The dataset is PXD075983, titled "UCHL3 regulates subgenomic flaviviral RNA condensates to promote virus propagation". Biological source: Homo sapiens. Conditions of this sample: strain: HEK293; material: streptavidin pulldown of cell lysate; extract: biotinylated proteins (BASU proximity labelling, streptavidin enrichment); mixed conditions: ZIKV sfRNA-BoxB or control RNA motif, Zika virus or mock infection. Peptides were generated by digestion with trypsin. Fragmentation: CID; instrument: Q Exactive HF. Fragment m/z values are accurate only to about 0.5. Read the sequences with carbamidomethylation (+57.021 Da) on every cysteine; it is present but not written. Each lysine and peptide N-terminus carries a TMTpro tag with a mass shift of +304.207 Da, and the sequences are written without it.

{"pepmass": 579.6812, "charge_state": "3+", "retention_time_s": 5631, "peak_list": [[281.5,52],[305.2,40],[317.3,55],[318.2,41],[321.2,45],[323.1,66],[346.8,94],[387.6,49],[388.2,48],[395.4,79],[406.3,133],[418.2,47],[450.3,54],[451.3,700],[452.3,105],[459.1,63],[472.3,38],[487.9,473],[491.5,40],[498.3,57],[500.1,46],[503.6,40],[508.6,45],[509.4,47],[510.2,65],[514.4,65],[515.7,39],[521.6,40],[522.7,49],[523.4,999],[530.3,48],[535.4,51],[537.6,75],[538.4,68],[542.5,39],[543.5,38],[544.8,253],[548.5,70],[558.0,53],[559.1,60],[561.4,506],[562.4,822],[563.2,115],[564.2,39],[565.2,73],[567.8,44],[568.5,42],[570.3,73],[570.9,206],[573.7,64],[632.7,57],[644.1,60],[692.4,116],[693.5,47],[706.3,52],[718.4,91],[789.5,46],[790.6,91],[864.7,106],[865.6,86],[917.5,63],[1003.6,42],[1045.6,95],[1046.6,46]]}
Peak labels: 523.4: b7++; 562.4: a2; 451.3: y1; 561.4: y2-H2O; 487.9: b6++; 570.9: b8-H2O++; 692.4: y3; 452.3: y1 isotope; 1045.6: b7; 346.8: y3++; 718.4: b3; 917.5: b5; 693.5: y3 isotope; 1046.6: b7 isotope; 789.5: b4
Matches:
- WVQAQGALQK: confident
Mods: only the fixed ones
Elemental formula: C67[13C]14H131N17[15N]4O20
Theoretical neutral mass: 1736.0230 Da
Precursor error: -0.7 ppm
Share of listed intensity explained: 59%
Backbone bonds with an ion: 6 of 9
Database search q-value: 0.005
Precursor neutral mass: 1736.022 Da
Residues whose order the peaks leave open: W1-Q3, L8-Q9